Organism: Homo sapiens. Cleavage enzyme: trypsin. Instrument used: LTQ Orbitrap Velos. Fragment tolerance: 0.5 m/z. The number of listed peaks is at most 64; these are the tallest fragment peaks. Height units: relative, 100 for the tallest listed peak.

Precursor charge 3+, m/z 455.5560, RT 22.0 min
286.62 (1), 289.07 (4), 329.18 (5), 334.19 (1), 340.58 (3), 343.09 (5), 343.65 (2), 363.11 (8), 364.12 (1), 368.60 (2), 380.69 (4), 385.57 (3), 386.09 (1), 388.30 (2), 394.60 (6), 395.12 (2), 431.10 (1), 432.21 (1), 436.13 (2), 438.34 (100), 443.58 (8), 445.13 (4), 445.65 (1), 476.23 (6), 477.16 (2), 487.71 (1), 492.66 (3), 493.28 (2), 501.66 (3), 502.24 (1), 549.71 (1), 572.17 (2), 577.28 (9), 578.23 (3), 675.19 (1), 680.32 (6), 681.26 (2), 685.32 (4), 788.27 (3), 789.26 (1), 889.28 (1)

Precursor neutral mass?
With 1.00728 as the proton mass, (m/z − 1.00728) × 3 = 1363.646 Da.

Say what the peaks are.
y3 (363.11); y4 (476.23); y5 (577.28); y5²⁺ (289.07); y6 (680.32); y6²⁺ (340.58); b5 (572.17); b6 (685.32); b6²⁺ (343.09); b7 (788.27); b7²⁺ (394.60); b8²⁺ (445.13); b9²⁺ (501.66); b8-H2O²⁺ (436.13); b9-H2O²⁺ (492.66); y3 isotope (364.12); y4 isotope (477.16); y5 isotope (578.23); y6 isotope (681.26); b7 isotope (789.26)

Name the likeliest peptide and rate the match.
TFHADICTLSEK
Match probability: 99%

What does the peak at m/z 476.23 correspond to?
It is y4 at m/z 476.23: the last 4 residues (LSEK), charge 1+.

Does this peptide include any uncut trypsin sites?
There are none.

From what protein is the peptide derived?
Albumin (ALB, P02768), residues 532 to 543.

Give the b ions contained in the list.
b5, b6, b7, b8 and b9.